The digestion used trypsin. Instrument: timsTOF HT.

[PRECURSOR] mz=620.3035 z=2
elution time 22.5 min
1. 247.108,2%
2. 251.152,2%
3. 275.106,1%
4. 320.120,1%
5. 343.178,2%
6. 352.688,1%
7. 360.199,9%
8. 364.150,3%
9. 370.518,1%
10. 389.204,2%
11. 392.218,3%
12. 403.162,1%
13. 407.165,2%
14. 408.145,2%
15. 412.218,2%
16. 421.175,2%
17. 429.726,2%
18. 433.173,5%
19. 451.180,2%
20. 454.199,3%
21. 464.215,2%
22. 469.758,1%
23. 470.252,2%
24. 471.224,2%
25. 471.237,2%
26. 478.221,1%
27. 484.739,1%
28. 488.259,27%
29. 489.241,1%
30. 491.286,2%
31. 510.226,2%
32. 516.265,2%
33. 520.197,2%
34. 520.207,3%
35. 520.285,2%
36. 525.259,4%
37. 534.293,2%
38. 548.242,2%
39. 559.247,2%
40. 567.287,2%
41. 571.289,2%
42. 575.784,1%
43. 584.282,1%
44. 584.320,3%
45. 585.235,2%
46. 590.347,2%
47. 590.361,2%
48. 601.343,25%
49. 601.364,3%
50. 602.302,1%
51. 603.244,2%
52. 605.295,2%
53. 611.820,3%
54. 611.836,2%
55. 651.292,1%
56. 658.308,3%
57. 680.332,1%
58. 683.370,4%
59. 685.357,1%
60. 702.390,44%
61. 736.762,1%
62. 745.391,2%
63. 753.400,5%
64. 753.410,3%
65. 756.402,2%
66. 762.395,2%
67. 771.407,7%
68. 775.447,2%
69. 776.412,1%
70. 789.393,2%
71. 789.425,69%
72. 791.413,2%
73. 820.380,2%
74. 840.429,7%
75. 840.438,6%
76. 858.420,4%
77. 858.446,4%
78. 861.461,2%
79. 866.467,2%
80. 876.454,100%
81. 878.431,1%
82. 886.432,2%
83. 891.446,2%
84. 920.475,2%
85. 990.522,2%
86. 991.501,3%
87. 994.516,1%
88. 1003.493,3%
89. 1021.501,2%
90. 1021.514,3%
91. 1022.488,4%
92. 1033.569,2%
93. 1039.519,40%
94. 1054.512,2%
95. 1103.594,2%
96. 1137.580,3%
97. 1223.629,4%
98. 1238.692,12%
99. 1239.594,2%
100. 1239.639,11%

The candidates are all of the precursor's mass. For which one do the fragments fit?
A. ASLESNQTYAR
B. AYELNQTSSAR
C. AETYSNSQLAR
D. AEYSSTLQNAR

Candidate D.

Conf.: confident, 99%
Peak assignments: 343.178 -> y3-NH3 | 360.199 -> y3 | 364.150 -> b3 | 389.204 -> int(SSTL) | 429.726 -> y8-H2O²⁺ | 433.173 -> b4-H2O | 451.180 -> b4 | 471.237 -> y4-NH3 | 488.259 -> y4 | 520.207 -> b5-H2O | 575.784 -> y10-H2O²⁺ | 584.320 -> y5-NH3 | 601.343 -> y5 | 685.357 -> y6-NH3 | 702.390 -> y6 | 771.407 -> y7-H2O | 789.425 -> y7 | 858.446 -> y8-H2O | 876.454 -> y8 | 1021.501 -> y9-H2O | 1022.488 -> y9-NH3 | 1039.519 -> y9 | 1239.594 -> prec